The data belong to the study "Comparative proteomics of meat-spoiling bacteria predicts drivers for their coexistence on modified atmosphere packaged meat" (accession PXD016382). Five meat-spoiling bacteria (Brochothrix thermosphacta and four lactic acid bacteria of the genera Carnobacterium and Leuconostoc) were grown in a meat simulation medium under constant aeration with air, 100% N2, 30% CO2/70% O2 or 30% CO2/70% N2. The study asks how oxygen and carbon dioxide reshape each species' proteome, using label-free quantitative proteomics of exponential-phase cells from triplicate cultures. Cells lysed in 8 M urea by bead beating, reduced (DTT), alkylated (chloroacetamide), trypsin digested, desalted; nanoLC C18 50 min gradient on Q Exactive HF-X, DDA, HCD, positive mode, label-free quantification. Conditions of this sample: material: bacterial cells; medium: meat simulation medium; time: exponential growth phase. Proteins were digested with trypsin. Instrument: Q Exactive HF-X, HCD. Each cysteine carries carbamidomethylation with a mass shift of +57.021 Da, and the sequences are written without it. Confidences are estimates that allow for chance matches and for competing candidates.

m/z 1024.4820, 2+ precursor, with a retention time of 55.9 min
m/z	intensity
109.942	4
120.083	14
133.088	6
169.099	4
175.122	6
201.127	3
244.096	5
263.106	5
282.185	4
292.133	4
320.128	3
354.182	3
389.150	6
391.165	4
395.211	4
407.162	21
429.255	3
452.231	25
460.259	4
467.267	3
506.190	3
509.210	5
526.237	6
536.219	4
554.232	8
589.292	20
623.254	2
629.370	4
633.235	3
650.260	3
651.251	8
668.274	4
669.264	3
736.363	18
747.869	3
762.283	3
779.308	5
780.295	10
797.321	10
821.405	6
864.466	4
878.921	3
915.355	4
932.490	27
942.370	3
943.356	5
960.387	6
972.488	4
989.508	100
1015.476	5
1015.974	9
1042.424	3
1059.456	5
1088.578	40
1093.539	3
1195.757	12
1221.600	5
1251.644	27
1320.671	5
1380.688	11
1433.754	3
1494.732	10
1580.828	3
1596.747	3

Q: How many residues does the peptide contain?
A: The peptide has 18 residues.

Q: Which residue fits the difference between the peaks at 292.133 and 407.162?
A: Gap 115.029: aspartate (D), residue mass 115.027.

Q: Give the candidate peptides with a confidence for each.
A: SGFDFNEYVGPVFHGGYR
Confidence: 0.99

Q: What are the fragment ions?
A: y_1 175.12 | y_3 395.21 | y_4 452.23 | y_5 589.29 | y_6 736.36 | y_8 932.49 | y_9 989.51 | y_10 1088.58 | y_11 1251.64 | y_12 1380.69 | y_13 1494.73 | y_13++ 747.87 | y_14++ 821.41 | y_15++ 878.92 | b_3 292.13 | b_4 407.16 | b_5 554.23 | b_6 668.27 | b_7 797.32 | b_8 960.39 | b_9 1059.46 | b_14 1596.75 | y_9-NH3 972.49 | b_4-H2O 389.15 | b_5-H2O 536.22 | b_6-H2O 650.26 | b_6-NH3 651.25 | b_7-H2O 779.31 | b_7-NH3 780.30 | b_8-H2O 942.37 | b_8-NH3 943.36 | b_9-NH3 1042.42 | a_5 526.24 | precursor-H2O++ 1015.48 | precursor-NH3++ 1015.97 | internal-NE 244.10 | internal-FD 263.11 | internal-GFD 320.13 | internal-FNE 391.17 | immonium F 120.08

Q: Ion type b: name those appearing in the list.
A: b3, b4, b5, b6, b7, b8, b9 and b14.

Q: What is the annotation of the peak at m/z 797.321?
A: Assignment for m/z 797.321: b_7, i.e. the first 7 residues (SGFDFNE), charge 1+.

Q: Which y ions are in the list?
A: y1, y3, y4, y5, y6, y8, y9, y10, y11, y12, y13, y14 and y15.

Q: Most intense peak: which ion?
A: What appears at m/z 989.508 is y_9, namely the last 9 residues (GPVFHGGYR), charge 1+.